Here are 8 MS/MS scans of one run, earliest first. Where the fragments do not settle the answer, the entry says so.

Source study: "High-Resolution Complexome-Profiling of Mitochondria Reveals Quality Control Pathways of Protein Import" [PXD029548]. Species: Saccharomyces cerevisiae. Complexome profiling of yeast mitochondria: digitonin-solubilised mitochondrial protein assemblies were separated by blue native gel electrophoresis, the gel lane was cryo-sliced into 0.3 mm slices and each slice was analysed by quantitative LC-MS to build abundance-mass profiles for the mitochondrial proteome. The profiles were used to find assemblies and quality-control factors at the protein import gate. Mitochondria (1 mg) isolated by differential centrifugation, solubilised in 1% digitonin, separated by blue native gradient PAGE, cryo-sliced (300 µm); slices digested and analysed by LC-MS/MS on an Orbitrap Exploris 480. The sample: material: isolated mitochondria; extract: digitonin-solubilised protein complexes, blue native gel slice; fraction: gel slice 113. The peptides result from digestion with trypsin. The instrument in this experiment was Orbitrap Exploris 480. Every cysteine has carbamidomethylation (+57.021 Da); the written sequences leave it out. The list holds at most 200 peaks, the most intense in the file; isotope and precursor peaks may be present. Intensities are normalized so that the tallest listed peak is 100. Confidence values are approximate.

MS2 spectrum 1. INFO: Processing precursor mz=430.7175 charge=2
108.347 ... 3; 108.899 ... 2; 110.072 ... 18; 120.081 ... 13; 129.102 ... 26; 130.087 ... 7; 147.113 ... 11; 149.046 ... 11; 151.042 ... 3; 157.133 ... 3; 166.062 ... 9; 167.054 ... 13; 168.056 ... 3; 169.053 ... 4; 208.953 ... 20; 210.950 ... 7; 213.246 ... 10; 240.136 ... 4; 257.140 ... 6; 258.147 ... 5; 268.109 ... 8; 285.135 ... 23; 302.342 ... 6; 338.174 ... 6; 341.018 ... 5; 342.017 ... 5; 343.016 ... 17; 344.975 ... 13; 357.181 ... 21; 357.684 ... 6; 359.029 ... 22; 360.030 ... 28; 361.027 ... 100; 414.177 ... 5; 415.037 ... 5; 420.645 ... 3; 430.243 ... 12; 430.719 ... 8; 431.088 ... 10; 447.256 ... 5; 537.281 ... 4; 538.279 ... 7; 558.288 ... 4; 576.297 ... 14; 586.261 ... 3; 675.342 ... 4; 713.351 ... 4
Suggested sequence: no reliable match

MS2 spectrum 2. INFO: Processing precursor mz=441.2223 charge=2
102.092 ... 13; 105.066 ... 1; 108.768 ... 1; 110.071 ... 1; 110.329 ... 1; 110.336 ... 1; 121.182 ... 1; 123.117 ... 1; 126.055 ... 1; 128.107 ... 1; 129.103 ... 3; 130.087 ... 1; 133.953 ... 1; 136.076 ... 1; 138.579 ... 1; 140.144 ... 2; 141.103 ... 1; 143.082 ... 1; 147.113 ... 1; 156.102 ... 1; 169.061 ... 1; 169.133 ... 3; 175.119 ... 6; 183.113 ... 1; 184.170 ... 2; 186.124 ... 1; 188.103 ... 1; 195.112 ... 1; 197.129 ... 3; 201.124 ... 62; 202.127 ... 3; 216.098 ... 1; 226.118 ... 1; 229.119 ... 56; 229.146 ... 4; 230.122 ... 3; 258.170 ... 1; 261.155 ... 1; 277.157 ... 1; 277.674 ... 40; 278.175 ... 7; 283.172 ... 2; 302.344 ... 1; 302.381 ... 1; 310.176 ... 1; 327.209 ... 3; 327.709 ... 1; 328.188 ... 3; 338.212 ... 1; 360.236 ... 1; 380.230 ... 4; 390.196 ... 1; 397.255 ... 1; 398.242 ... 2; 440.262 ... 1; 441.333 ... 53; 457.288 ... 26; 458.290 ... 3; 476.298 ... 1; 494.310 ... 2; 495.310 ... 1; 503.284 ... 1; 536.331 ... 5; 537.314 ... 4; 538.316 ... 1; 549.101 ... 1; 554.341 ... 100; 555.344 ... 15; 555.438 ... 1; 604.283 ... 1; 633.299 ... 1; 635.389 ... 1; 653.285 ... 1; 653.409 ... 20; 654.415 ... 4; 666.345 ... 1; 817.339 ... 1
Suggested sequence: NTYLENK
Match confidence: low
Could also be: none
Peak annotations:
| m/z | ion |
|---|---|
| 147.113 | y1 |
| 261.155 | y2 |
| 390.196 | y3 |
| 503.284 | y4 |
| 666.345 | y5 |
| 216.098 | b2 |
| 129.103 | y1-H2O |
| 130.087 | y1-NH3 |
| 188.103 | a2 |
| 136.076 | imm Y |
Looks chimeric with: DIVPPGKR, 2+, precursor 441.26. Ions: y1 175.119, b2 229.119, b3 328.188, y3 360.236, y4 457.288, y5 554.341, y6 653.409

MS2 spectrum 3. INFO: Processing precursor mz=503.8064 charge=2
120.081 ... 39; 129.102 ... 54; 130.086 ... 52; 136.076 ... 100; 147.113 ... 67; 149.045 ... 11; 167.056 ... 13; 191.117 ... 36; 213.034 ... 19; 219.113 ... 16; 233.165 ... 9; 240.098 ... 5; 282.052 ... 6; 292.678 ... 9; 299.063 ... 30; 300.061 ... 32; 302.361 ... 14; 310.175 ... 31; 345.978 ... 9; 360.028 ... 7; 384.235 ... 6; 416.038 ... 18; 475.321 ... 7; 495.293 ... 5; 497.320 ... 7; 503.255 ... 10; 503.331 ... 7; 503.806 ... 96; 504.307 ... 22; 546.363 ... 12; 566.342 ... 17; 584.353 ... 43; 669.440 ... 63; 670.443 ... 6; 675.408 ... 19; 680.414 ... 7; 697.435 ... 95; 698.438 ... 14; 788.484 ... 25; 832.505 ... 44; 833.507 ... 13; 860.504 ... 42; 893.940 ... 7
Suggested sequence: RQVLSLYK
Match confidence: moderate
Could also be: none
Peak annotations:
| m/z | ion |
|---|---|
| 147.113 | y1 |
| 310.175 | y2 |
| 384.235 | b3 |
| 497.320 | b4 |
| 584.353 | b5 |
| 292.678 | b5^2 |
| 697.435 | b6 |
| 860.504 | b7 |
| 129.102 | y1-H2O |
| 130.086 | y1-NH3 |
| 832.505 | y7-H2O |
| 566.342 | b5-H2O |
| 680.414 | b6-NH3 |
| 669.440 | a6 |
| 495.293 | p-NH3^2 |
| 503.806 | p^2 |
| 136.076 | imm Y |
| 504.307 | p^2+i |
| 670.443 | a6+i |
| 698.438 | b6+i |
| 833.507 | y7-H2O+i |

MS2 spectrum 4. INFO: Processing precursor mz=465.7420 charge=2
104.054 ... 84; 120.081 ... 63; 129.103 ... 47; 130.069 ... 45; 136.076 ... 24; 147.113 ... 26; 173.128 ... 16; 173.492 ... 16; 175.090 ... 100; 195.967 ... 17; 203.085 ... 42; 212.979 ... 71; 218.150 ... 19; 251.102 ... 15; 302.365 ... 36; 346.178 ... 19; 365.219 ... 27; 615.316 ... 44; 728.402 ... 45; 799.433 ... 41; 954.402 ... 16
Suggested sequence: no peptide assigned

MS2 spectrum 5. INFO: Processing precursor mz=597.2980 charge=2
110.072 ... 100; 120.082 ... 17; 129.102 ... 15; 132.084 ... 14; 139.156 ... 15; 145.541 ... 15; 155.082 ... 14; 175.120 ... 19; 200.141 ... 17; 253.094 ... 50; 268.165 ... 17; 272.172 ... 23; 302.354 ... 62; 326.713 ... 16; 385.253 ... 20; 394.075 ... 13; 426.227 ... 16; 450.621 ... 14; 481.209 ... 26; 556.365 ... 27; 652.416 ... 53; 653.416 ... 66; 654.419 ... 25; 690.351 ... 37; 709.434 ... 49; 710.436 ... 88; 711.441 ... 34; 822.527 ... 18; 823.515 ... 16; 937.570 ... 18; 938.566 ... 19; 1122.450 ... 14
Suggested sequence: unidentified

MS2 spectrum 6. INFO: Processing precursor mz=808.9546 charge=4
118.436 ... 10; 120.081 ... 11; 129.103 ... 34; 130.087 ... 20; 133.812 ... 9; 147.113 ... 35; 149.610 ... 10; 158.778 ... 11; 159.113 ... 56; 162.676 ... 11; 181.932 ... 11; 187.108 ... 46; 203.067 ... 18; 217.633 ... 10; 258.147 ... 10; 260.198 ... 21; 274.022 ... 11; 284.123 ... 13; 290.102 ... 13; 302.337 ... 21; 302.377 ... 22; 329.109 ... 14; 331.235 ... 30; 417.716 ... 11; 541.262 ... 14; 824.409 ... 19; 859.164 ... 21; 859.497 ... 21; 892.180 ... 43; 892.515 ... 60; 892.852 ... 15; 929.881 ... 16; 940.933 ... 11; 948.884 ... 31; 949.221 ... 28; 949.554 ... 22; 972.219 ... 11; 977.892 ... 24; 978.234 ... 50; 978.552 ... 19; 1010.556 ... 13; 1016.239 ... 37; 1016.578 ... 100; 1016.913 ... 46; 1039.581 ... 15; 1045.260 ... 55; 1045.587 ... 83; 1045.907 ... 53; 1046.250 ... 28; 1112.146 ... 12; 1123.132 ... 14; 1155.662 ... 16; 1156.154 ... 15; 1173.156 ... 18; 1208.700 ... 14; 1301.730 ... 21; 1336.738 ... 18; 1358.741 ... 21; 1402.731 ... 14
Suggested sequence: unassigned

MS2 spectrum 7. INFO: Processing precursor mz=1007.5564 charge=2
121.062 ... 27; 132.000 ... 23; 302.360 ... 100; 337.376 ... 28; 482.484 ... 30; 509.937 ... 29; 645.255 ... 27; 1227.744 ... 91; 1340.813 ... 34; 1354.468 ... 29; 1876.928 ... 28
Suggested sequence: DGGLEMALGASTLLLGAGVIR
Match confidence: low
Could also be: none
Peak annotations:
| m/z | ion |
|---|---|
| 1227.744 | y13 |
| 1340.813 | y14 |

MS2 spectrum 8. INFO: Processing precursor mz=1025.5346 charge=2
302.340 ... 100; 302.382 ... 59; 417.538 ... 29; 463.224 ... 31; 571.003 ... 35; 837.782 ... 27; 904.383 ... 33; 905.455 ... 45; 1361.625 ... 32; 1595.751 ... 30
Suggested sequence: ADIYLLDDILSAVDAEVSK
Match confidence: low
Could also be: none
Peak annotations:
| m/z | ion |
|---|---|
| 905.455 | y9 |
| 463.224 | b4 |